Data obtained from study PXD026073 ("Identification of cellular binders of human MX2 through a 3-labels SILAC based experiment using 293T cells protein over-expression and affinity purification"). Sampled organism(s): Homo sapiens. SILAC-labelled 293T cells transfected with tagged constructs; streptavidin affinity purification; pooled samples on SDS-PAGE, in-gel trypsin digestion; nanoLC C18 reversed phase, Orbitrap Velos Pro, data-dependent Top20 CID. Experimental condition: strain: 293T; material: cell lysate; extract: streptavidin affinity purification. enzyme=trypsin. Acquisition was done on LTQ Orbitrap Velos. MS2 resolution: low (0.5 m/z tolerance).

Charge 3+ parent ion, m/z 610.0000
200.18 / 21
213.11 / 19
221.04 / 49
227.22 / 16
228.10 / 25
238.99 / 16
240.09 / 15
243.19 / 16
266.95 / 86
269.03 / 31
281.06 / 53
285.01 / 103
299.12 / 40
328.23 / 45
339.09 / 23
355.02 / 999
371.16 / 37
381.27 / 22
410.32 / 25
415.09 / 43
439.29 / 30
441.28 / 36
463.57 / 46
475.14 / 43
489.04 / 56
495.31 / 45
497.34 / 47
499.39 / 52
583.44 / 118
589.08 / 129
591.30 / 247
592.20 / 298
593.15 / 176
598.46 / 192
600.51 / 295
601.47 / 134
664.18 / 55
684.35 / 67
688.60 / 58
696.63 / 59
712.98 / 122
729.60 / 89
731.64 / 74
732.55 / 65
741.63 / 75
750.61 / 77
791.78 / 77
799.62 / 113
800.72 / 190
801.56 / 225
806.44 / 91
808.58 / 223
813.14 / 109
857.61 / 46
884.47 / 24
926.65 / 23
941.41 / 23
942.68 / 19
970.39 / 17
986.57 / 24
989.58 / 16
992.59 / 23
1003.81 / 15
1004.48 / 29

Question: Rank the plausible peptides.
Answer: NIAIEFLTLENEIFR[Label:13C(6)] - 99%

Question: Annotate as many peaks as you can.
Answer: {"328.23": "y2", "441.28": "y3", "684.35": "y5", "926.65": "y7", "800.72": "y13(2+)", "857.61": "y14(2+)", "228.10": "b2", "299.12": "b3", "281.06": "b3-H2O", "884.47": "b8-H2O", "200.18": "a2"}

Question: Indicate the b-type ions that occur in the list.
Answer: b2 and b3.